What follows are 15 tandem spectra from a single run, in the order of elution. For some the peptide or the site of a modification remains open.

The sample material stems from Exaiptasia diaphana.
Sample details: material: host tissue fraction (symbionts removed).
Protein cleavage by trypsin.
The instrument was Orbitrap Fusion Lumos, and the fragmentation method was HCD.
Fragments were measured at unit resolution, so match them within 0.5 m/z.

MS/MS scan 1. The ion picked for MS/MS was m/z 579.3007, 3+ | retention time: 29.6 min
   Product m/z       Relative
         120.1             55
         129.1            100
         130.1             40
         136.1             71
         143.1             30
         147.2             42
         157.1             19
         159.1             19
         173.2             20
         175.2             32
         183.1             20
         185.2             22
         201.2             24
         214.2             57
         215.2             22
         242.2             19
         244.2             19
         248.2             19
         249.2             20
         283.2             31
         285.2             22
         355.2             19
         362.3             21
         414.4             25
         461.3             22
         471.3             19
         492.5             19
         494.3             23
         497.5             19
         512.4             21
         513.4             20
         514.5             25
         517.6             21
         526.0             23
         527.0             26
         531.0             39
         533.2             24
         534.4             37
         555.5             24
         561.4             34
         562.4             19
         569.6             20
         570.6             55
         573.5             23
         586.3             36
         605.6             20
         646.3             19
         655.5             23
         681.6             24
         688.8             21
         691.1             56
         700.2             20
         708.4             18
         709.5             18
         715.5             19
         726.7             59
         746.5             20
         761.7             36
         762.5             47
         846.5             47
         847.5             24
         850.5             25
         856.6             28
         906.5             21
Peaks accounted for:
ion	m/z
y1	147.2
y2	248.2
y3	362.3
y4	461.3
y9	856.6
y10²⁺	526.0
y12²⁺	655.5
y13²⁺	691.1
y14²⁺	726.7
y15²⁺	761.7
b3	214.2
b4	285.2
y1-H2O	129.1
Candidate: GGVAAAVC(cam)H(cam)GPAGIVNTK
Match confidence: leaning
Other contenders: -
Neutral mass: 1734.880 Da

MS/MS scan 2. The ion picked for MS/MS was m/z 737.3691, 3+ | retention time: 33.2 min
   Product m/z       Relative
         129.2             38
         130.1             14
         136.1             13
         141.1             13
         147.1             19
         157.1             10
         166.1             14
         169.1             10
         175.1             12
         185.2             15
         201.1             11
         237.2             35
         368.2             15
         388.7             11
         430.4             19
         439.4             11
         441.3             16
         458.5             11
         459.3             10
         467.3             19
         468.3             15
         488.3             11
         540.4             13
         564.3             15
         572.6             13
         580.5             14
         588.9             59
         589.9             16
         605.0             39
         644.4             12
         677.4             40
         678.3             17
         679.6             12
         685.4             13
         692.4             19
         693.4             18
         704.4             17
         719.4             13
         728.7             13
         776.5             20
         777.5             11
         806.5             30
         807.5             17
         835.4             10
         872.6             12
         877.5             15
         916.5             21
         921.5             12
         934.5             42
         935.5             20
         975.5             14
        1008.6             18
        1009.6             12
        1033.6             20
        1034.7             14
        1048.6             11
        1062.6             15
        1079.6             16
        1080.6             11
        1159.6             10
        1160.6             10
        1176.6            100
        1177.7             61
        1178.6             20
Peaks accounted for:
ion	m/z
y1	175.1
y8	934.5
y9	1033.6
b2	201.1
b5	458.5
b7	719.4
b10	1048.6
b11	1176.6
b11²⁺	588.9
y1-H2O	157.1
y8-H2O	916.5
b6 or y10-H2O²⁺	572.6
y8 isotope	935.5
y9 isotope	1034.7
b11 isotope	1177.7
Candidate: SIGLSNFNSKQVSDIC(cam)NVAR with an M+1 precursor
Match confidence: doubtful
Other contenders: SIGLSNFN(deam)SKQVSDIC(cam)NVAR - doubtful; SIGLSNFNSKQ(deam)VSDIC(cam)NVAR - doubtful
Neutral mass: 2209.085 Da (M+1 peak)

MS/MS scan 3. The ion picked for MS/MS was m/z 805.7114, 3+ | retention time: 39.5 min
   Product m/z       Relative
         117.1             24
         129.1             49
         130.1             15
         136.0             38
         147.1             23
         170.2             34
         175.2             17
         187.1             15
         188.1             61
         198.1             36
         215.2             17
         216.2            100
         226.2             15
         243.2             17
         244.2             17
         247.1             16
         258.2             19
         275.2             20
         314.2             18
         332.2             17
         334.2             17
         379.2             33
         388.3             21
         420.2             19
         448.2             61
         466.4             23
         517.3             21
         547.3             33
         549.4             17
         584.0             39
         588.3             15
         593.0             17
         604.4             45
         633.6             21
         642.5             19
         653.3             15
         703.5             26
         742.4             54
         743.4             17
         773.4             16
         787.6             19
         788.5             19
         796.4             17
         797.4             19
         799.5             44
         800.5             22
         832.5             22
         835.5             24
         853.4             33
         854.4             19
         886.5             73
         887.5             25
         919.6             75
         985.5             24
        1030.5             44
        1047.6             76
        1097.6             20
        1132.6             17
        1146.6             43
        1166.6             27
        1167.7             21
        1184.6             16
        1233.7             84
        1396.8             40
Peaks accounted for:
ion	m/z
y1	147.1
y4	420.2
y6	588.3
y8	742.4
y9	799.5
y10	886.5
y11	985.5
y12	1132.6
b8	853.4
b10	1097.6
b10²⁺	549.4
b11	1184.6
b11²⁺	593.0
b12²⁺	642.5
y1-H2O	129.1
b2-H2O	226.2
b8-H2O	835.5
b11-H2O	1166.6
b12-H2O²⁺	633.6
a2	216.2
y8 isotope	743.4
y9 isotope	800.5
b8 isotope	854.4
y10 isotope	887.5
b11-H2O isotope	1167.7
Candidate: E(cam)GQHVTGSPFSVM(ox)VSGPGPADASK
Match confidence: tentative
Other contenders: EGQH(cam)VTGSPFSVM(ox)VSGPGPADASK - doubtful
Same sequence; the site is what is uncertain.
Neutral mass: 2414.112 Da

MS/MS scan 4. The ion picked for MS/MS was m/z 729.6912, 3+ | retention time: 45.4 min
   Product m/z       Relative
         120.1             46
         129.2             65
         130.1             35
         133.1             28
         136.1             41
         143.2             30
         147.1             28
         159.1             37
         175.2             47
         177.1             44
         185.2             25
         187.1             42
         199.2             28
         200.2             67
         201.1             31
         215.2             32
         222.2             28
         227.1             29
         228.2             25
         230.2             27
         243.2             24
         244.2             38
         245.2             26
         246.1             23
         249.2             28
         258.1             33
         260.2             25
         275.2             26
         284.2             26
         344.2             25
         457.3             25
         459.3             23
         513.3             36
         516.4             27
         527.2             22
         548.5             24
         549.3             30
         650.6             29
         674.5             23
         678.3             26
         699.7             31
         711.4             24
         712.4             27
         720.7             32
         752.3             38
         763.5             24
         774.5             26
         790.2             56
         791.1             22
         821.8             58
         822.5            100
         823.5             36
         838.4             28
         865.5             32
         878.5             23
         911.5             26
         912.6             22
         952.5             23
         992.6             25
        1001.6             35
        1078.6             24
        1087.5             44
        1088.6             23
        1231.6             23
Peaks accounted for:
ion	m/z
y1	175.2
y4	513.3
y9	1087.5
y11²⁺	650.6
y14²⁺	821.8
y14³⁺	548.5
b2	187.1
a2	159.1
y12²⁺ or b13²⁺	699.7
y9 isotope	1088.6
Candidate: DAEEVPM(ox)VLVGNKC(cam)DLPQR with an M+1 precursor
Match confidence: leaning
Other contenders: -
Neutral mass: 2186.052 Da (M+1 peak)

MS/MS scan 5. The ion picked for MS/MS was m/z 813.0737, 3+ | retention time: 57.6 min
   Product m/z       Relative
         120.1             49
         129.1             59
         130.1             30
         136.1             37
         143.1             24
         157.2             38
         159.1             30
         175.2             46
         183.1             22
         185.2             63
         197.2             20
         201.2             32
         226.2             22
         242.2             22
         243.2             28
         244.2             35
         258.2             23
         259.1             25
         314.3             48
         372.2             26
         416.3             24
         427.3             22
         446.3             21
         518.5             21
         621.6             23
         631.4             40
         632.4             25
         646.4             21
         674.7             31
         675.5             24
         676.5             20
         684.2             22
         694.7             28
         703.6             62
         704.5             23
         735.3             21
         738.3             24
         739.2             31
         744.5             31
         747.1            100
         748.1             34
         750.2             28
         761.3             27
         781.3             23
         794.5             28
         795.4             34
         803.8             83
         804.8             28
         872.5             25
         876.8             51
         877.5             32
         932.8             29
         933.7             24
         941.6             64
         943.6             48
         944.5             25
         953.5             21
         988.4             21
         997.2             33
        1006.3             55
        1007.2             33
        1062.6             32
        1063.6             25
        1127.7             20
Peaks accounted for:
ion	m/z
y1	175.2
y4	446.3
y6	631.4
y7	744.5
y8	872.5
y9	943.6
y12²⁺	674.7
y13²⁺	703.6
y14²⁺	747.1
y15²⁺	803.8
y16²⁺	876.8
y17²⁺	941.6
y18²⁺	1006.3
y19²⁺	1062.6
b2	185.2
b3	314.3
b4	427.3
y15-H2O²⁺	794.5
a2 or y1-H2O	157.2
b17²⁺ or y17-H2O²⁺	932.8
imm. F	120.1
y9 isotope	944.5
Candidate: LAELEEFISGPNH(cam)AQIGQVGDR
Match confidence: leaning
Other contenders: -
Neutral mass: 2436.199 Da

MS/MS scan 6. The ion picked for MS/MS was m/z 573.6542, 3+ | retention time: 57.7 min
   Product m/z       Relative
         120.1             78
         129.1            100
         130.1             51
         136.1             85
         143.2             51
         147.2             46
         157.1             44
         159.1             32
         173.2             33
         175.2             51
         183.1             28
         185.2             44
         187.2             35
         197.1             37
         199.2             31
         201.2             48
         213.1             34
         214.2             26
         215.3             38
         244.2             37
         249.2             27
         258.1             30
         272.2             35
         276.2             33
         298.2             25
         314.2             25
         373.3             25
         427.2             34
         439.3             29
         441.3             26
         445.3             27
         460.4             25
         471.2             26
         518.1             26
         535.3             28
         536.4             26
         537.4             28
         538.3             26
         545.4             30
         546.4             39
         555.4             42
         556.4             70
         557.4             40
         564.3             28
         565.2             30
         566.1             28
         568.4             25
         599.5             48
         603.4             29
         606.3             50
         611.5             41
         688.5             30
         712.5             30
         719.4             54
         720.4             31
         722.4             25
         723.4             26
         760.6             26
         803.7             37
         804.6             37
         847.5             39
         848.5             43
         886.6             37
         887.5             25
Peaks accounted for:
ion	m/z
y1	147.2
y2	276.2
y5	599.5
y6	712.5
y8	886.6
b5	535.3
b6	606.3
b7	719.4
b9²⁺	460.4
b14²⁺	722.4
y1-H2O	129.1
b7 isotope	720.4
y8 isotope	887.5
Candidate: HAPNDAILSSIPILEK with an M+1 precursor
Match confidence: confident
Other contenders: -
Molecular formula: C77H128N20O24 | Calculated monoisotopic mass: 1716.9410 Da | Protein match: Uncharacterized protein (A0A913WV04) | Residues: 539-554 | Neutral mass: 1717.941 Da (M+1 peak)

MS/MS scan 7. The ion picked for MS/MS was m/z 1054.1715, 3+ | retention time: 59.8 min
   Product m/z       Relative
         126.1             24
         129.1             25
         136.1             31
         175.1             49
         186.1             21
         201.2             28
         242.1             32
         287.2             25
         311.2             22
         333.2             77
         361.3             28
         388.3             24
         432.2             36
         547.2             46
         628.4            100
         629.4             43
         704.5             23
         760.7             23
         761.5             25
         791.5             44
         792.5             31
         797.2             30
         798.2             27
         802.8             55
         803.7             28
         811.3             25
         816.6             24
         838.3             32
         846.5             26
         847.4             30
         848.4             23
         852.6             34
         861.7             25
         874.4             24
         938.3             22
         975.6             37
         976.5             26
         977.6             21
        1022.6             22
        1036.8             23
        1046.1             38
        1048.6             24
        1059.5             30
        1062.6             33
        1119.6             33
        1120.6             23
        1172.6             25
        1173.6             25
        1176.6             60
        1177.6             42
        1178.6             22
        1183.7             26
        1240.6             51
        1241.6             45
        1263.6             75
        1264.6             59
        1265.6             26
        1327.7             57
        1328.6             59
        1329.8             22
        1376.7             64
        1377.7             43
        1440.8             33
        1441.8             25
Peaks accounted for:
ion	m/z
y1	175.1
y3	361.3
y6	628.4
y7	791.5
y11	1183.7
y12	1240.6
y13	1327.7
y14	1440.8
b2	333.2
b3	432.2
b4	547.2
b8	1059.5
b9	1172.6
y9-NH3	1022.6
b21-H2O²⁺	1176.6
parent-H2O³⁺	1048.6
imm. Y	136.1
y6 isotope	629.4
y12 isotope	1241.6
y13 isotope	1328.6
y14 isotope	1441.8
Candidate: (cam)-C(cam)DVDIRKDLYANTVLSGGSTM(ox)YPGIADR
Match confidence: leaning
Other contenders: -
Neutral mass: 3159.493 Da

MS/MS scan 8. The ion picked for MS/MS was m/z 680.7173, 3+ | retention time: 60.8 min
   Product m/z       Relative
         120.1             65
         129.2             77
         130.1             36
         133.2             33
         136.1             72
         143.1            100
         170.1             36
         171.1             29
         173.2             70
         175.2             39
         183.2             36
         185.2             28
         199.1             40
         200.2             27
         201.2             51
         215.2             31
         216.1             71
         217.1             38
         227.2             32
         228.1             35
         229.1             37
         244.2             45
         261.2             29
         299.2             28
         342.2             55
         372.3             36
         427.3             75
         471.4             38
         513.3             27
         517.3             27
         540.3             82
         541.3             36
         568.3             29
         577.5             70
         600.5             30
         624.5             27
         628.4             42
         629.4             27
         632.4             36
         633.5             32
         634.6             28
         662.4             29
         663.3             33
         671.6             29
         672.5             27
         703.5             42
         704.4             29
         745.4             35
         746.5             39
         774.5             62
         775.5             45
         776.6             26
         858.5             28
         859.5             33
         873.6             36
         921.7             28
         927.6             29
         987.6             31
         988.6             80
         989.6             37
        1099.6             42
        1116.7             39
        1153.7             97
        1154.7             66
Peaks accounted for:
ion	m/z
y2	244.2
y3	372.3
y4	471.4
y5	600.5
y8	927.6
y10	1153.7
y10²⁺	577.5
b2	228.1
b3	299.2
b4	427.3
b5	540.3
b6	703.5
b7	774.5
b12²⁺	671.6
y1-H2O	129.2
y10-H2O²⁺	568.3
b12-H2O²⁺	662.4
a1	143.1
imm. Y	136.1
b5 isotope	541.3
y10 isotope	1154.7
Candidate: (cam)-IGAQIYALPEDLVEVKPK
Match confidence: leaning
Other contenders: -
Neutral mass: 2039.130 Da

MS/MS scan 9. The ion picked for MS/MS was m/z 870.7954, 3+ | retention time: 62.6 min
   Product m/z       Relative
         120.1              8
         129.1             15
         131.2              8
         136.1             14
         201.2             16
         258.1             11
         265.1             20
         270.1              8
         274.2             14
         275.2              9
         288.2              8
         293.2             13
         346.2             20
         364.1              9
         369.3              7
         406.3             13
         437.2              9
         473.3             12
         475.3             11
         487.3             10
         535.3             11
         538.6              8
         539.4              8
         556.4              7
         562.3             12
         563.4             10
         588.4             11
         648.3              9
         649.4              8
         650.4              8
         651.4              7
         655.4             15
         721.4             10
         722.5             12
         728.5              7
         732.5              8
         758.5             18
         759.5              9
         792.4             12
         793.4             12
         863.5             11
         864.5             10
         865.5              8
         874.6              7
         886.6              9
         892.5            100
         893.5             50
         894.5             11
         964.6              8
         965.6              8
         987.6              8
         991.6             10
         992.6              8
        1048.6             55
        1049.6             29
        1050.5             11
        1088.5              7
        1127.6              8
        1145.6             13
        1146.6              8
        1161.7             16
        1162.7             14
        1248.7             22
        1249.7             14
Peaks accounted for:
ion	m/z
y5	473.3
y6	588.4
y8	758.5
y9	886.6
y10	987.6
y11	1088.5
y12	1145.6
b5	556.4
b6	655.4
y12-H2O	1127.6
a1	129.1
a10	965.6
y8 isotope	759.5
y12 isotope	1146.6
Candidate: (cam)-VDKGVVPLAGTLEEGTTQGLDGLAGR
Match confidence: doubtful
Other contenders: VD(cam)KGVVPLAGTLEEGTTQGLDGLAGR - doubtful
Same sequence; the site is what is uncertain.
Neutral mass: 2609.364 Da

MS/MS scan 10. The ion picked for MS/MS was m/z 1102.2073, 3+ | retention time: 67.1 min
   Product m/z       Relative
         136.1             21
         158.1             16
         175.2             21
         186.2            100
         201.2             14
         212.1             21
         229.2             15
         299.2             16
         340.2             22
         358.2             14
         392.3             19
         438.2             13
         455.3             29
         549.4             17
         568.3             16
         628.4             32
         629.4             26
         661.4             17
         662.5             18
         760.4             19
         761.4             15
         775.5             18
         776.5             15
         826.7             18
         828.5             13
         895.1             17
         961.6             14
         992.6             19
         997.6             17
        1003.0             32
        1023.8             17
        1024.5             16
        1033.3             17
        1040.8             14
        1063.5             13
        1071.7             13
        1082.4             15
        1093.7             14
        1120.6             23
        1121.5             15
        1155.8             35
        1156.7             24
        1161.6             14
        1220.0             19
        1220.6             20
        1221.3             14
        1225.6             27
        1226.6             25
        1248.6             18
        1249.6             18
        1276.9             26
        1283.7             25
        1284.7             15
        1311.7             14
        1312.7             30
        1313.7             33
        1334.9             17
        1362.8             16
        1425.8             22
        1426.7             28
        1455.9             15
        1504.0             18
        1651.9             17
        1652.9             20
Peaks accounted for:
ion	m/z
y1	175.2
y5	549.4
y6	662.5
y7	775.5
y9	992.6
y10	1063.5
y11	1120.6
y12	1283.7
y16	1651.9
y16²⁺	826.7
y17²⁺	895.1
y20²⁺	1082.4
y21²⁺	1155.8
y23²⁺	1276.9
y27²⁺	1504.0
y28³⁺	1040.8
b2	186.2
b3	299.2
a2 or y1-NH3	158.1
imm. Y	136.1
y12 isotope	1284.7
y16 isotope	1652.9
Candidate: (cam)-AGLPNQDLEFVQFHPTGIYGAGC(cam)LITEGSR
Match confidence: leaning
Other contenders: -
Neutral mass: 3303.600 Da

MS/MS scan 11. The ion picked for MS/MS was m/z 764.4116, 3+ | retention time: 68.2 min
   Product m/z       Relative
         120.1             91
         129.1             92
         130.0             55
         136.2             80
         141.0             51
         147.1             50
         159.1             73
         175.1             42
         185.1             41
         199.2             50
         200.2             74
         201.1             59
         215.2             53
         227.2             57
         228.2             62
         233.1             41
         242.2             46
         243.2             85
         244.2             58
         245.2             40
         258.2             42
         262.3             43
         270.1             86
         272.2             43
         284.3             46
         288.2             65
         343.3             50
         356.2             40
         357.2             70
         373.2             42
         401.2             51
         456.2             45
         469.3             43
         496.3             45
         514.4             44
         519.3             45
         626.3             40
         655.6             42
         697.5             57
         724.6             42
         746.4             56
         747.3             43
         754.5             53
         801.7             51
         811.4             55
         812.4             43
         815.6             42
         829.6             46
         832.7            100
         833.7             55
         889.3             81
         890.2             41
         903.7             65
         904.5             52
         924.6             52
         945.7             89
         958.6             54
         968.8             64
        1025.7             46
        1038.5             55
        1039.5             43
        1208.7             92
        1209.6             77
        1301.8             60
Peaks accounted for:
ion	m/z
y1	147.1
y2	262.3
y4	519.3
y6	811.4
y7	924.6
y8	1038.5
y10	1208.7
y13²⁺	754.5
y15²⁺	832.7
y16²⁺	889.3
y17²⁺	945.7
b2	159.1
b3	288.2
b4	401.2
b5	514.4
y1-H2O	129.1
imm. Y	136.2
y8 isotope	1039.5
y10 isotope	1209.6
Candidate: GTELLLGVDALGLNIYEKEDK with an M+1 precursor
Match confidence: confident
Other contenders: -
Molecular formula: C102H168N24O35 | Calculated monoisotopic mass: 2289.2104 Da | Protein match: FERM domain-containing protein (A0A913X903) | Residues: 212-232 | Neutral mass: 2290.213 Da (M+1 peak)

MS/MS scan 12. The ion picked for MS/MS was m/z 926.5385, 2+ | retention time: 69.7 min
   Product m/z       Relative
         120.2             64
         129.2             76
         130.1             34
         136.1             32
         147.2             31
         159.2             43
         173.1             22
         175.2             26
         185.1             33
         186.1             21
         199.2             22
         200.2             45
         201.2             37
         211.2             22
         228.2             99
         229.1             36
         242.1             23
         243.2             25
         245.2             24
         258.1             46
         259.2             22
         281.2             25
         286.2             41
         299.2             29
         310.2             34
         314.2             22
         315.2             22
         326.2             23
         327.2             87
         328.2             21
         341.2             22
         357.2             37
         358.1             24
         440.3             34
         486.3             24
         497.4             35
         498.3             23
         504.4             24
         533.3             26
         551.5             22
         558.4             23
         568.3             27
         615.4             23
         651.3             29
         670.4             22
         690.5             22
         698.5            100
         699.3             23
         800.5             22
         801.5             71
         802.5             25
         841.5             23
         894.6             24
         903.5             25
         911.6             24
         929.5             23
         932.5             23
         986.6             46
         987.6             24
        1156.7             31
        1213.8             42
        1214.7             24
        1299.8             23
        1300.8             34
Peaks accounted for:
ion	m/z
y1	147.2
y4	486.3
y7	801.5
y8	929.5
y9	986.6
y11	1156.7
y12	1213.8
b2	228.2
b3	327.2
b4	440.3
b5	497.4
b6	568.3
y2-H2O	242.1
y2-NH3	243.2
y8-H2O	911.6
b2-NH3	211.2
a1	129.2
a2	200.2
a3	299.2
y7 isotope	802.5
y9 isotope	987.6
y12 isotope	1214.7
Candidate: (cam)-VAVLGAAGGIGQPMSLLLK
Match confidence: leaning
Other contenders: -
Neutral mass: 1851.062 Da

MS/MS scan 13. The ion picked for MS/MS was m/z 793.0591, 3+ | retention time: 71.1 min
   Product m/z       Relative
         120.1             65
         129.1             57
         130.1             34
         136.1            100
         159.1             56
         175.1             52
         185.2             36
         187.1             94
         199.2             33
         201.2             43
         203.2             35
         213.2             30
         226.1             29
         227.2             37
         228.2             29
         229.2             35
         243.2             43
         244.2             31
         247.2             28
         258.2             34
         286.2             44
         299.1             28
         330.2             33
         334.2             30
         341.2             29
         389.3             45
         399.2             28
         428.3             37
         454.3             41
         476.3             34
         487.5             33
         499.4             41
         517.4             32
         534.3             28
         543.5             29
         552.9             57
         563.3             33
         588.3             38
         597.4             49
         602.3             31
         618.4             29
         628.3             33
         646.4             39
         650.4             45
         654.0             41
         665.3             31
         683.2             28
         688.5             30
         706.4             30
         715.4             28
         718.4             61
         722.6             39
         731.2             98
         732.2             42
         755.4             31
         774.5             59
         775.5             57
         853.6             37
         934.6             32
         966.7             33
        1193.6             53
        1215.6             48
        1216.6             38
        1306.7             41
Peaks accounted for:
ion	m/z
y6	755.4
y10	1215.6
y12²⁺	722.6
y14²⁺	853.6
y16²⁺	966.7
b2	203.2
y1-H2O	129.1
y5-H2O	650.4
b3-H2O	299.1
a2	175.1
imm. F	120.1
imm. Y	136.1
y10 isotope	1216.6
Candidate: DSNGAILVYDITDEDSFFKVK with an M+1 precursor
Match confidence: fairly confident
Other contenders: -
Molecular formula: C107H162N24O37 | Calculated monoisotopic mass: 2375.1533 Da | Protein match: Ras-related protein Rab-21 (A0A913XE40) | Residues: 81-101 | Neutral mass: 2376.155 Da (M+1 peak)

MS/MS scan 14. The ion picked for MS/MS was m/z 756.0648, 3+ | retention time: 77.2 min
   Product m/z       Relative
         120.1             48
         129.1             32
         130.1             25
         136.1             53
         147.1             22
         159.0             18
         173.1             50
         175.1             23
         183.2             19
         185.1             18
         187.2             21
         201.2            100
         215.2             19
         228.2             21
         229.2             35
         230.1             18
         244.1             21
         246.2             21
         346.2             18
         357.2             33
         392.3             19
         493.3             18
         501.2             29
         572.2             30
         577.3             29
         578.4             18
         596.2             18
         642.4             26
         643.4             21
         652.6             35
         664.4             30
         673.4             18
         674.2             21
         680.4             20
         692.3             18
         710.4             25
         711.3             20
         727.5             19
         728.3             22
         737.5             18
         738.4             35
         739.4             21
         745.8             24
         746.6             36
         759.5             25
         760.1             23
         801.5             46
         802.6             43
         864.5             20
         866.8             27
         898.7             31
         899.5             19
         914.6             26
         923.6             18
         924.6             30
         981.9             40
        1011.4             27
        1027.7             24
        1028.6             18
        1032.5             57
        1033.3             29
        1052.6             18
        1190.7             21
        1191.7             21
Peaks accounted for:
ion	m/z
y1	147.1
y5	577.3
y6	664.4
y7	801.5
y8	914.6
y9	1027.7
y10	1190.7
y10²⁺	596.2
y11²⁺	652.6
y13²⁺	759.5
y15²⁺	898.7
b2	229.2
b3	357.2
y1-H2O	129.1
a2	201.2
imm. F	120.1
imm. Y	136.1
y9 isotope	1028.6
Candidate: DLQLDYVDLYLIHSPVSFK with an M+1 precursor
Match confidence: confident
Other contenders: -
Molecular formula: C107H161N23O31 | Calculated monoisotopic mass: 2264.1729 Da | Protein match: alcohol dehydrogenase (NADP(+)) (A0A913YDA8) | Residues: 96-114 | Neutral mass: 2265.173 Da (M+1 peak)

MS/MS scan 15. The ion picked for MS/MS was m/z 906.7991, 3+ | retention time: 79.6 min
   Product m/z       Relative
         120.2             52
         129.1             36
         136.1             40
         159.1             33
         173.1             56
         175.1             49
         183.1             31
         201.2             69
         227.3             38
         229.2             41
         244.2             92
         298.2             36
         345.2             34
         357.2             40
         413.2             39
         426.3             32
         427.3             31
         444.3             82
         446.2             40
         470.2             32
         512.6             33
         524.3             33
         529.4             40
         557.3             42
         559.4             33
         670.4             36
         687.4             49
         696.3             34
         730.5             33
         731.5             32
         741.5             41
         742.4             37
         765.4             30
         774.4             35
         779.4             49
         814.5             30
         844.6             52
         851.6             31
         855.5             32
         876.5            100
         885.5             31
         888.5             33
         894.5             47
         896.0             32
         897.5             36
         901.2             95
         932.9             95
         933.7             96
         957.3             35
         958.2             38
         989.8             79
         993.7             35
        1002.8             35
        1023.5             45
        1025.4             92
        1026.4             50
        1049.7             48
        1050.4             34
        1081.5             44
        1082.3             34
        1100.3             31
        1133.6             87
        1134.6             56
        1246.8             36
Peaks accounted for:
ion	m/z
y1	175.1
y3	345.2
y4	446.2
y5	559.4
y6	687.4
y10	1133.6
y11	1246.8
y13²⁺	774.4
y15²⁺	876.5
y16²⁺	932.9
y17²⁺	989.8
y18²⁺	1025.4
y19²⁺	1081.5
b2	201.2
b4	444.3
b5	557.3
b6	670.4
b7	741.5
a2	173.1
y10 isotope	1134.6
Candidate: SLQDIIAILGM(ox)DE(cam)LSEDDKLTVAR
Match confidence: tentative
Other contenders: SLQDIIAILGM(ox)D(cam)ELSEDDKLTVAR - doubtful
Same sequence; the site is what is uncertain.
Neutral mass: 2717.375 Da